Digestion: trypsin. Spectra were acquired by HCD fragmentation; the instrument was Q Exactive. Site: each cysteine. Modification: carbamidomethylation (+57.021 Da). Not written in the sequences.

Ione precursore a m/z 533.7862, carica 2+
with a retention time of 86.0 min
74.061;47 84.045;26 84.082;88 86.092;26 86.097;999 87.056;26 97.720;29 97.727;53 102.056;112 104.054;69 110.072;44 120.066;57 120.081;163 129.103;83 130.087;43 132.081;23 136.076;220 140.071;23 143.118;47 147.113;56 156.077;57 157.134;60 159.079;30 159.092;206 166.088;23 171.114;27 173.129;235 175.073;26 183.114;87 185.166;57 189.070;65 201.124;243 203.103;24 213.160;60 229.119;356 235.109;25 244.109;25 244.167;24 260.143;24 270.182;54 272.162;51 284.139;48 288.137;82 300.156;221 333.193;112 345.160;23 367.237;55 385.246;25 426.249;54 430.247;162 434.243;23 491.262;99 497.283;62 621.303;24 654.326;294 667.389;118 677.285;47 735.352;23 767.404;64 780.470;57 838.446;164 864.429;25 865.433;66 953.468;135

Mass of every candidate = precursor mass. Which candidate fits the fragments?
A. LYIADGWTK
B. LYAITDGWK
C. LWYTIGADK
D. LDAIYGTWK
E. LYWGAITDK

Option D: LDAIYGTWK. The number of matched b and y ions is 4 for A, 3 for B, 3 for C, 10 for D and 2 for E.

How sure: 99%
Fragment assignments:
| m/z | ion |
|---|---|
| 147.113 | y1 |
| 333.193 | y2 |
| 434.243 | y3 |
| 491.262 | y4 |
| 654.326 | y5 |
| 767.404 | y6 |
| 838.446 | y7 |
| 953.468 | y8 |
| 229.119 | b2 |
| 300.156 | b3 |
| 129.103 | y1-18 |
| 130.087 | y1-17 |
| 201.124 | a2 |
| 272.162 | a3 |
| 288.137 | int. TW |
| 74.061 | immonium T |
| 84.082 | immonium K-17 |
| 86.097 | immonium L/I |
| 136.076 | immonium Y |
| 159.092 | immonium W |